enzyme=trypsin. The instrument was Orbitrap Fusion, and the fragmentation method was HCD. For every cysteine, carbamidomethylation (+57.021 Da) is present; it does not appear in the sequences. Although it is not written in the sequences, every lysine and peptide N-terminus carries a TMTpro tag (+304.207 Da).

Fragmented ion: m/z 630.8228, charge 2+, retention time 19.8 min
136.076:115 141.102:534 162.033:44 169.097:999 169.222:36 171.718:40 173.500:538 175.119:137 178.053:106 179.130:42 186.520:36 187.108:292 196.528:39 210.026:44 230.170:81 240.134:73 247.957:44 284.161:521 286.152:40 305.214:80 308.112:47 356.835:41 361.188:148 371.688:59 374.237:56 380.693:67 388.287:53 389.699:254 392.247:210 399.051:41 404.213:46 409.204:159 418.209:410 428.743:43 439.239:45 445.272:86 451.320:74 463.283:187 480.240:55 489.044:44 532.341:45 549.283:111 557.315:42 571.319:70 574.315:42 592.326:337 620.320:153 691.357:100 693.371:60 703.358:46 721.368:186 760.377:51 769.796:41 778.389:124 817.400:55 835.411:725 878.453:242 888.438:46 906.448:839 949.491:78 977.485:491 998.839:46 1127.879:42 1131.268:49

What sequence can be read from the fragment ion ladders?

The neutral mass calculated from the precursor m/z 630.8228 and charge 2+ is 1259.631 Da.

The b series is read from the N-terminus and starts from a proton (1.007):
b1 392.247: +391.240 = S with the terminal +304.21
b2 463.283: +71.036 = A
b3 592.326: +129.043 = E
b4 721.368: +129.042 = E
b5 778.389: +57.021 = G
b6 835.411: +57.022 = G
b7 906.448: +71.037 = A
b8 977.485: +71.037 = A
From the end of the b ladder to the whole peptide (MH+, less water): 265.14 = a gap that this step does not resolve

Putting the steps together: SAEEGGAA(265.14 Da). This is not a full sequence.

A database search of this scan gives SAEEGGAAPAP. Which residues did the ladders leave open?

The gap of 265.14 is PAP, calculated 265.143.
Its calculated mass is 1259.632 Da, and the precursor gives 1259.631.

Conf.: 99%
Peak labels: 187.108 is y2 +AP | 284.161 is y3 +P | 392.247 is b1 +S | 463.283 is b2 +A | 592.326 is b3 +E | 721.368 is b4 +E | 778.389 is b5 +G | 835.411 is b6 +G | 906.448 is b7 +A | 977.485 is b8 +A | 169.097 is y2-18 | 445.272 is b2-18 | 574.315 is b3-18 | 703.358 is b4-18 | 760.377 is b5-18 | 817.400 is b6-18 | 888.438 is b7-18 | 693.371 is a4 | 878.453 is a7 | 949.491 is a8 | 240.134 is int(AAP) | 305.214 is cleaved tag